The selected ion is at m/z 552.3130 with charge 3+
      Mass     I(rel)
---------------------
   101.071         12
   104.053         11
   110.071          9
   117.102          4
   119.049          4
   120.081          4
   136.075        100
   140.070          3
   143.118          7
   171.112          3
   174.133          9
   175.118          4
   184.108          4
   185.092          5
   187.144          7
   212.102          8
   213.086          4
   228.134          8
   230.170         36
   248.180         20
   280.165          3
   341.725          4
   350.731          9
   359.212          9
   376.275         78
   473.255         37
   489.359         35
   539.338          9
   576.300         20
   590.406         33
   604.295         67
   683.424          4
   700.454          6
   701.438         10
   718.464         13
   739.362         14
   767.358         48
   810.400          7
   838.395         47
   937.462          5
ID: (tmt)-ENMYAVQTLK(tmt) (secure, 99%)
Modified residues: a TMT 6/10/11-plex tag on the N-terminus and a TMT 6/10/11-plex tag on K10 | Monoisotopic mass: 1653.9166 Da | Mass error: +0.4 ppm | Bonds covered: 9 of 9 | Measured neutral mass: 1653.917 Da
Assignments:
* 376.275 = y1
* 489.359 = y2
* 590.406 = y3
* 718.464 = y4
* 359.212 = b1
* 473.255 = b2
* 604.295 = b3
* 767.358 = b4
* 838.395 = b5
* 937.462 = b6
* 700.454 = y4-H2O
* 701.438 = y4-NH3
* 350.731 = y4-H2O++
* 576.300 = a3
* 739.362 = a4
* 810.400 = a5
* 143.118 = internal AV-CO
* 171.112 = internal AV
* 228.134 = internal VQ
* 101.071 = Imm-Q
* 104.053 = Imm-M
* 136.075 = Imm-Y
* 230.170 = whole tag

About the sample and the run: Sampled organism(s): Mus musculus. Recorded for this sample: material: primary lung fibroblasts; tmt channels: control, hypoosmotic, hyperosmotic, low temperature, high temperature (duplicates) mixed in one run. Enzymatic digestion was performed using trypsin. Setup: Q Exactive, HCD.